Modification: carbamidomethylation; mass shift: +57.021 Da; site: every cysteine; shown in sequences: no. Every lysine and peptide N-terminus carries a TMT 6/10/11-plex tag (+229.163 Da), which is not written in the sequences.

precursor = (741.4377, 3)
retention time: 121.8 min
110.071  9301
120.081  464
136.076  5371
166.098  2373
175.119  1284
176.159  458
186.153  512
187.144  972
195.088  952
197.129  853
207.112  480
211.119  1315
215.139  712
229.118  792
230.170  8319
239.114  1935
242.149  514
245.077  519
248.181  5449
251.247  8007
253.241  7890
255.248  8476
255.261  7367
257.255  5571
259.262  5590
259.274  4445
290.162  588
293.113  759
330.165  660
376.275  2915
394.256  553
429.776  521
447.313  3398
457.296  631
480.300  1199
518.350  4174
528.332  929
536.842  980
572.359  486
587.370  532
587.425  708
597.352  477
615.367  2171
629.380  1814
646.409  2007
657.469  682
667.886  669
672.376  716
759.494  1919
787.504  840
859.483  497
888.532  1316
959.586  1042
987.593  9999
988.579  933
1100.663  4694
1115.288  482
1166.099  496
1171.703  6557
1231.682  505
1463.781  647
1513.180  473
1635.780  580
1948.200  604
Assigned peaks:
376.28	y1 +K
447.31	y2 +A
518.35	y3 +A
646.41	y4 +Q
759.49	y5 +L
888.53	y6 +E
587.43	b1 +K
787.50	b3 +AE
394.26	b3²⁺
429.78	b4²⁺ +A
987.59	b5 +E
1100.66	b6 +L
1171.70	b7 +A
667.89	b8²⁺ +Y
629.38	y4-NH3
959.59	a5
136.08	imm. Y
230.17	whole tag
Leading candidate: KAEAELAYELQAAK 0.99
Elemental formula: C92[13C]12H171N20[15N]3O29; Calculated monoisotopic mass: 2221.2927 Da; Share of listed intensity explained: 38%; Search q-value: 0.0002; Precursor neutral mass: 2221.291 Da; Order taken from the database: A2-E3

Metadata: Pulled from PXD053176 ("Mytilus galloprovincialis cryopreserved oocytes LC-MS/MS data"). The specimen is from Mytilus galloprovincialis. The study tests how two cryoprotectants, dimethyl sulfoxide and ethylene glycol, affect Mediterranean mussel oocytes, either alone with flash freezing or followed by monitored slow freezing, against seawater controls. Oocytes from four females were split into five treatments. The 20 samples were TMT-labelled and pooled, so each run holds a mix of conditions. Recorded for this sample: material: oocytes; multiplexed conditions: seawater control, DMSO 1.5 M, ethylene glycol 1.5 M, each cryoprotectant with flash freezing or monitored slow freezing; fraction: 5. Proteolysis was carried out with trypsin. Instrument used: LTQ Orbitrap Elite.